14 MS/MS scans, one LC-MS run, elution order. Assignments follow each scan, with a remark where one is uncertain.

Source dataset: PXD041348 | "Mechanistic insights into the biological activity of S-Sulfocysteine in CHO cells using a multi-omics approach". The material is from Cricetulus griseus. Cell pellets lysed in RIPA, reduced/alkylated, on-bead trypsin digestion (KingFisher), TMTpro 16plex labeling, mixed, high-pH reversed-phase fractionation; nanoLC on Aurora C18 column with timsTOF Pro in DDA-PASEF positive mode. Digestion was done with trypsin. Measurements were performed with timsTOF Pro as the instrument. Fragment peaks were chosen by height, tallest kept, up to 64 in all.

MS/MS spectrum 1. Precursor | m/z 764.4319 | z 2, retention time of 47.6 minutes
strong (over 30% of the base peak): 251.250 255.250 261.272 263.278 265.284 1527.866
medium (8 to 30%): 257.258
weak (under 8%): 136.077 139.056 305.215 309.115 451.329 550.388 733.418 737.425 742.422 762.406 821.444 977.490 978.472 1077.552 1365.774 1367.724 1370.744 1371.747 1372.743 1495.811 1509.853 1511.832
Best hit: [TMTpro]-GATNNSEVK[TMTpro]
Probability correct: 90%
Other contenders: none
Backbone bonds with an ion: 3 of 8
Matched peaks:
y2: 550.388
b5: 762.406
b7: 978.472
b8: 1077.552
precursor: 1527.866
whole tag: 305.215

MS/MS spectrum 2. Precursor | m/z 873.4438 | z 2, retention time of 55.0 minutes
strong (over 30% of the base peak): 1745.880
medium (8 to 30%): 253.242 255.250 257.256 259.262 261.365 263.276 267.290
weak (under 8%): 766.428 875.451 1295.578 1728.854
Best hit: [TMTpro]-C[Carbamidomethyl]QQQMAEDK[TMTpro]
Probability correct: 90%
Other contenders: none
Backbone bonds with an ion: 2 of 8
Matched peaks:
y4: 766.428
b8: 1295.578
precursor: 1745.880

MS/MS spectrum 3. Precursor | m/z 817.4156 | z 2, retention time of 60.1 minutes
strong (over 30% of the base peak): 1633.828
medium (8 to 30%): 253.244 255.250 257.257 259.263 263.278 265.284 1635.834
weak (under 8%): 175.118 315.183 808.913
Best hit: [TMTpro]-AEC[Carbamidomethyl]LNPAQPSSR
Probability correct: 60%
Other contenders: none
Matched peaks:
y1: 175.118
precursor-NH3 2+: 808.913
precursor: 1633.828

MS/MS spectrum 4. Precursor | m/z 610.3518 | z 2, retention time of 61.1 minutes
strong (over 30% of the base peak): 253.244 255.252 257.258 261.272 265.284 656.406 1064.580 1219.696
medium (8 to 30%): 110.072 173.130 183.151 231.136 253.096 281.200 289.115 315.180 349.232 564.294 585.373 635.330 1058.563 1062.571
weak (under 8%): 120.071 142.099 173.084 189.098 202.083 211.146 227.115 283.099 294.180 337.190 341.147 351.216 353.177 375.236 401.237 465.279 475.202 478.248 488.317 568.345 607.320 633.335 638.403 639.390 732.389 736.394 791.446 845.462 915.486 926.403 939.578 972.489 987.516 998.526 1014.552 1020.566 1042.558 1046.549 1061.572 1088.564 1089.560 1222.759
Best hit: [TMTpro]-SGDAPITVR
Probability correct: 90%
Other contenders: none
Backbone bonds with an ion: 4 of 8; Taxon: Cricetulus griseus
Matched peaks:
y3: 375.236
y4: 488.317
y5: 585.373
y6: 656.406
b3: 564.294
b4: 635.330
b5: 732.389
b6: 845.462
y5-NH3: 568.345
y6-H2O: 638.403
y6-NH3: 639.390
precursor: 1219.696

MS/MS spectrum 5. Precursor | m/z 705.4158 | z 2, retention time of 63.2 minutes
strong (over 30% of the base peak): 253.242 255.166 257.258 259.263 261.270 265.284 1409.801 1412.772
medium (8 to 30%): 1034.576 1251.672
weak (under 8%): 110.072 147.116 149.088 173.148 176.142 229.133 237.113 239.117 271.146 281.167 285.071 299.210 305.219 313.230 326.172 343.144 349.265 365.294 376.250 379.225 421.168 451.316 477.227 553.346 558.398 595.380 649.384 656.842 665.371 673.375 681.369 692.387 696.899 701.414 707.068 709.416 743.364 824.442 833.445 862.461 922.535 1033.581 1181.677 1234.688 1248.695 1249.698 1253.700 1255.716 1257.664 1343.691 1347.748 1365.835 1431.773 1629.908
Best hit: [TMTpro]-APIDNGSK[TMTpro]
Probability correct: 90%
Other contenders: none
Backbone bonds with an ion: 5 of 7
Matched peaks:
y1: 451.316
y3: 595.380
y4: 709.416
y5: 824.442
y7: 1034.576
b1: 376.250
b4: 701.414
y4-NH3: 692.387
a3: 558.398
precursor-NH3 2+: 696.899

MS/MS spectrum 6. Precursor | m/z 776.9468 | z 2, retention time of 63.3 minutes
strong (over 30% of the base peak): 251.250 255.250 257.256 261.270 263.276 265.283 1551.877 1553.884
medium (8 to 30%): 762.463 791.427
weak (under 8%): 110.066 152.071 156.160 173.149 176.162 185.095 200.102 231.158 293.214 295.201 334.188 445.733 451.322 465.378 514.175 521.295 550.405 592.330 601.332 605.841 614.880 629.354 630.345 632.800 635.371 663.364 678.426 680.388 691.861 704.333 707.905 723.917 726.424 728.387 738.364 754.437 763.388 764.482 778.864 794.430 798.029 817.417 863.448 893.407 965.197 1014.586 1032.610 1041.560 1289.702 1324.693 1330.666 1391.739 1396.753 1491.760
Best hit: [TMTpro]-TDAAQPDVK[TMTpro]
Probability correct: 90%
Other contenders: none
Backbone bonds with an ion: 5 of 8
Matched peaks:
y1: 451.322
y4: 762.463
y7: 1032.610
b2: 521.295
b3: 592.330
b4: 663.364
b5: 791.427
y7-H2O: 1014.586
a4: 635.371

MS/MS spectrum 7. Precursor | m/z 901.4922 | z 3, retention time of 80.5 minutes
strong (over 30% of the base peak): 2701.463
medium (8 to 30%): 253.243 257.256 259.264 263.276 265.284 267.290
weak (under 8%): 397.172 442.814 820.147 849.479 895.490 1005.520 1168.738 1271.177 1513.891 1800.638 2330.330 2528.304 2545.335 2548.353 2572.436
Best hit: [Acetyl]-SDQEAK[TMTpro]PSTEDLGDK[TMTpro]K[TMTpro]
Probability correct: 90%
Other contenders: none
Backbone bonds with an ion: 4 of 15; Taxon: Cricetulus griseus
Matched peaks:
y5: 1168.738
y8: 1513.891
y10 2+: 849.479
y13: 2330.330
b6: 1005.520
precursor-H2O 3+: 895.490

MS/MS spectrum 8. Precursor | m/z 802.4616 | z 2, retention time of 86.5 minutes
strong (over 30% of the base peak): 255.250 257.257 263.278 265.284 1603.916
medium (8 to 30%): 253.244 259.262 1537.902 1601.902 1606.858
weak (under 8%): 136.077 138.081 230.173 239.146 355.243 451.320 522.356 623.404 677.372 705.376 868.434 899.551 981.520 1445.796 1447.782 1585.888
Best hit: [TMTpro]-AEAEYITAK[TMTpro]
Probability correct: 90%
Other contenders: none
Backbone bonds with an ion: 5 of 8; Taxon: Cricetulus griseus
Matched peaks:
y1: 451.320
y2: 522.356
y3: 623.404
y5: 899.551
b4: 705.376
b5: 868.434
b6: 981.520
precursor: 1603.916
imm Y: 136.077

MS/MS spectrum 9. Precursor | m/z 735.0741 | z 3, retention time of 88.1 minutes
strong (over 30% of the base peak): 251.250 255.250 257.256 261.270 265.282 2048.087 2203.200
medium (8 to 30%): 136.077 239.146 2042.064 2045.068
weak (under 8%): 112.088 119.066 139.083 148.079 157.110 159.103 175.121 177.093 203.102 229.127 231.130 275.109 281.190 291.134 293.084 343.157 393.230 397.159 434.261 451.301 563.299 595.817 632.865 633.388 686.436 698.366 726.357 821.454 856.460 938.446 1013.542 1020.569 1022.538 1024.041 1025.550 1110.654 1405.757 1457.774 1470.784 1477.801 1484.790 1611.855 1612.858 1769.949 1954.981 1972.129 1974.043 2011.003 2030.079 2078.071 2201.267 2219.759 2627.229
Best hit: [TMTpro]-EEYPDK[TMTpro]NQVVFAR
Probability correct: 90%
Other contenders: none
Backbone bonds with an ion: 9 of 12; Taxon: Cricetulus griseus
Matched peaks:
y1: 175.121
y3: 393.230
y8 2+: 633.388
y12: 1769.949
b1: 434.261
b2: 563.299
b3: 726.357
b5: 938.446
b7: 1484.790
b8: 1612.858
b9 2+: 856.460
y1-H2O: 157.110
y2-NH3: 229.127
a3: 698.366
precursor: 2203.200
imm R-NH3: 112.088
imm Y: 136.077

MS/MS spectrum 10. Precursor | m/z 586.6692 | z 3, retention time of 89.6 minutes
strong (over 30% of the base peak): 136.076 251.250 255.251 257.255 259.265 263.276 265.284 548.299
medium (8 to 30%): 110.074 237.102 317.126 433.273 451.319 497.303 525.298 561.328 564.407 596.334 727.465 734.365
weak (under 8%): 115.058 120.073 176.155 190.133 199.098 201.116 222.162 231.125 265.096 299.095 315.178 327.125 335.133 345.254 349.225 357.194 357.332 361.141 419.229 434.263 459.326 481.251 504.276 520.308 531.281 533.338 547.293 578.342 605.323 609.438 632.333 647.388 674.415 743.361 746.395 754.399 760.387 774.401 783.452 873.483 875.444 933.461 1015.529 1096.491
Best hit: [TMTpro]-ENPETGVYIK[TMTpro]
Probability correct: 99%
Other contenders: none
Backbone bonds with an ion: 7 of 9; Taxon: Cricetulus griseus
Matched peaks:
y1: 451.319
y2: 564.407
y3: 727.465
b1: 434.263
b2: 548.299
b4: 774.401
b5: 875.444
b2-NH3: 531.281
a2: 520.308
imm Y: 136.076

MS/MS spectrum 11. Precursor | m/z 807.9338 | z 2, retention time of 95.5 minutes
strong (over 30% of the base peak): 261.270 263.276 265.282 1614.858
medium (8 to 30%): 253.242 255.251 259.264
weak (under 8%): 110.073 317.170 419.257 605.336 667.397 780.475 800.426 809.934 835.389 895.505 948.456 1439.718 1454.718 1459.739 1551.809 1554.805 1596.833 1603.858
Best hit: [TMTpro]-NWDDIESK[TMTpro]
Probability correct: 90%
Other contenders: none
Backbone bonds with an ion: 5 of 7
Matched peaks:
y3: 667.397
y4: 780.475
y5: 895.505
b1: 419.257
b2: 605.336
b4: 835.389
precursor: 1614.858

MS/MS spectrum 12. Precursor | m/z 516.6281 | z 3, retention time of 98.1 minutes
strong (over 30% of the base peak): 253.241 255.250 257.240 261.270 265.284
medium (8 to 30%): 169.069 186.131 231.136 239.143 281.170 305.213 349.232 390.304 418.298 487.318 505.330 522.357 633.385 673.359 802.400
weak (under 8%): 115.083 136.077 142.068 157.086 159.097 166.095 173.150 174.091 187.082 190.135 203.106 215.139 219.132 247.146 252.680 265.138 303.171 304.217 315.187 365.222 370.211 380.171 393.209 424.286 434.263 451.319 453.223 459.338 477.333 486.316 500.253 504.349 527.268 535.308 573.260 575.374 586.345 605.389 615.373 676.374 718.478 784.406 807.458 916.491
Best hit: [TMTpro]-LSQLEGVNVER
Probability correct: 99%
Other contenders: none
Backbone bonds with an ion: 5 of 10
Matched peaks:
y6: 673.359
y7: 802.400
b1: 418.298
b2: 505.330
b3: 633.385
b2-H2O: 487.318
b3-H2O: 615.373
a1: 390.304
a2: 477.333
a3: 605.389
whole tag: 305.213

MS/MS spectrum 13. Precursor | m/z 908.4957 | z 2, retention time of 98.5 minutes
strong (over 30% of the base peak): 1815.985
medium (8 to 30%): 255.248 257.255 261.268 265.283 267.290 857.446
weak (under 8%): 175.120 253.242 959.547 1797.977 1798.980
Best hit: [TMTpro]-GQLQLDPQTLQDR
Probability correct: 60%
Other contenders: none
Matched peaks:
y1: 175.120
y7: 857.446
b6: 959.547
precursor: 1815.985

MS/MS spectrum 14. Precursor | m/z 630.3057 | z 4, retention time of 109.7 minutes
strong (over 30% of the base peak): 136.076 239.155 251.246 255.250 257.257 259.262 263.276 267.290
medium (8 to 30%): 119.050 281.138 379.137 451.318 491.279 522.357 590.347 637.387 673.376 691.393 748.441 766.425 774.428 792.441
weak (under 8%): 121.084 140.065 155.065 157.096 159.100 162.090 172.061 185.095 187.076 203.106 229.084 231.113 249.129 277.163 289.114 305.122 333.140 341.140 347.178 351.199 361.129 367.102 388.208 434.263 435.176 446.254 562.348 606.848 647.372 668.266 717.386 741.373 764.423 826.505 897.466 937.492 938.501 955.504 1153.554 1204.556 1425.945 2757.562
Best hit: [TMTpro]-EGVTTYFSGNC[Carbamidomethyl]TMEDAK[TMTpro]
Probability correct: 99%
Other contenders: none
Backbone bonds with an ion: 10 of 16
Matched peaks:
y1: 451.318
y2: 522.357
y3: 637.387
y4: 766.425
y5: 897.466
b2: 491.279
b3: 590.347
b4: 691.393
b5: 792.441
b6: 955.504
b5-H2O: 774.428
b6-H2O: 937.492
a3: 562.348
imm Y: 136.076